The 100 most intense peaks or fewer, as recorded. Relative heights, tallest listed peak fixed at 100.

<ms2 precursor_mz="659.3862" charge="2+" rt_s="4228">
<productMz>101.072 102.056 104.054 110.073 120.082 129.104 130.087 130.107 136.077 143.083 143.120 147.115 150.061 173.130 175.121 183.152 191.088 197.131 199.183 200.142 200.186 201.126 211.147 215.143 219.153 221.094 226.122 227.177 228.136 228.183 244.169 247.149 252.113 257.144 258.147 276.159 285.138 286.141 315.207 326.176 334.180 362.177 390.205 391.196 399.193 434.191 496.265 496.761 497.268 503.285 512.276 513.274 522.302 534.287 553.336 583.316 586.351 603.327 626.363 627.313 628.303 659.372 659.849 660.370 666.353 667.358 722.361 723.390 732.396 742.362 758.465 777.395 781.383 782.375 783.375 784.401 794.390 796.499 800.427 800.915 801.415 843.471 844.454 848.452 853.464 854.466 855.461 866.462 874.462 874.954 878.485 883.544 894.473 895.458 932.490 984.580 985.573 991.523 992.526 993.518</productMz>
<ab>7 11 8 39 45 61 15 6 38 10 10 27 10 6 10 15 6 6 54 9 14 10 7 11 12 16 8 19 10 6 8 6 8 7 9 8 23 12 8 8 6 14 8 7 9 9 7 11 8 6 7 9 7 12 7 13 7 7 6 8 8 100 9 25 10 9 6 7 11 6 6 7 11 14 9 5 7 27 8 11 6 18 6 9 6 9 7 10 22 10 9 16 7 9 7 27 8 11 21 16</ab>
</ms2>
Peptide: YGITSPISLAAPK
Probability correct: 99%
Mods: none
Intensity explained: 21%
Cleavages seen: 8 of 12
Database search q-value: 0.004
Source protein: Poly(A) polymerase alpha (PAPOLA, P51003)
Protein positions: 20-32
Precursor neutral mass: 1316.758 Da
Specificity: one end was not made by the enzyme
Annotation: 129.104 = y1-H2O, 136.077 = imm(Y), 147.115 = y1, 796.499 = y8, 984.580 = y10, 221.094 = b2, 883.544 = y9, 130.087 = y1-NH3, 732.396 = b7, 244.169 = y2, 315.207 = y3, 586.351 = y6, 334.180 = b3, 130.107 = y1-H2O M+1

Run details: Source organism: Homo sapiens. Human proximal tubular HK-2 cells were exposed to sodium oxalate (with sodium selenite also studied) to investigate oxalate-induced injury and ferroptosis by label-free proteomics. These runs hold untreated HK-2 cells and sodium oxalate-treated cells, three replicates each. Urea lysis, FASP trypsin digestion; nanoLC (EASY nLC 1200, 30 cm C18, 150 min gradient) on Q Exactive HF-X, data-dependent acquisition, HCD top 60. Sample details: strain: HK-2; material: cells; treatment: sodium oxalate. Proteolysis: trypsin. Note that fragmentation was by HCD.